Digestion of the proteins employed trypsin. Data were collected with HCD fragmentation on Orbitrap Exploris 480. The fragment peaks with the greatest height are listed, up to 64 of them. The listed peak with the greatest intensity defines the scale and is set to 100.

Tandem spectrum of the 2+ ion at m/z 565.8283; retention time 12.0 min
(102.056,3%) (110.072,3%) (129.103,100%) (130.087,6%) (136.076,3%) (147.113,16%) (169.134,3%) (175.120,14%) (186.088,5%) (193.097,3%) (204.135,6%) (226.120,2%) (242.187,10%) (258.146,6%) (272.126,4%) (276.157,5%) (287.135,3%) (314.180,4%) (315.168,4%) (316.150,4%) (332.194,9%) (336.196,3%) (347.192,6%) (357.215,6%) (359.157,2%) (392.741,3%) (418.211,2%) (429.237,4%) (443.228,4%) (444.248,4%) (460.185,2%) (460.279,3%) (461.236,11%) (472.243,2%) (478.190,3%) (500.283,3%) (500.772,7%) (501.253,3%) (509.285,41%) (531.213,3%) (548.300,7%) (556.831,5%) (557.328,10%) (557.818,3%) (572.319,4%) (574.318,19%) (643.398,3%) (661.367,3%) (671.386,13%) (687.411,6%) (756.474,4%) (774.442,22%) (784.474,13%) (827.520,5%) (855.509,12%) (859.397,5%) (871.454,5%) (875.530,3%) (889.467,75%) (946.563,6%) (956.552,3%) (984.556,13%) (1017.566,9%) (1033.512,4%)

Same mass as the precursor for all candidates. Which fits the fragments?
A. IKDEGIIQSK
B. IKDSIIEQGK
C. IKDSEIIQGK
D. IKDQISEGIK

B, which is IKDSIIEQGK.

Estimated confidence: very strong, 99%
Fragment assignments:
* 147.113 = y1
* 204.135 = y2
* 332.194 = y3
* 461.236 = y4
* 574.318 = y5
* 687.411 = y6
* 774.442 = y7
* 889.467 = y8
* 1017.566 = y9
* 509.285 = y9 2+
* 242.187 = b2
* 357.215 = b3
* 444.248 = b4
* 557.328 = b5
* 129.103 = y1-H2O
* 130.087 = y1-NH3
* 315.168 = y3-NH3
* 443.228 = y4-H2O
* 871.454 = y8-H2O
* 500.283 = y9-H2O 2+
* 500.772 = y9-NH3 2+
* 186.088 = int(QG)
* 316.150 = int(DSI)
* 429.237 = int(DSII)
* 102.056 = E immonium
Further peaks fit a co-eluting peptide: RGVGTTVLAEK/2 at m/z 565.83, with y2 276.157, y3 347.192, y4 460.279, b6 572.319, b7 671.386, b8 784.474, b9 855.509, b10 984.556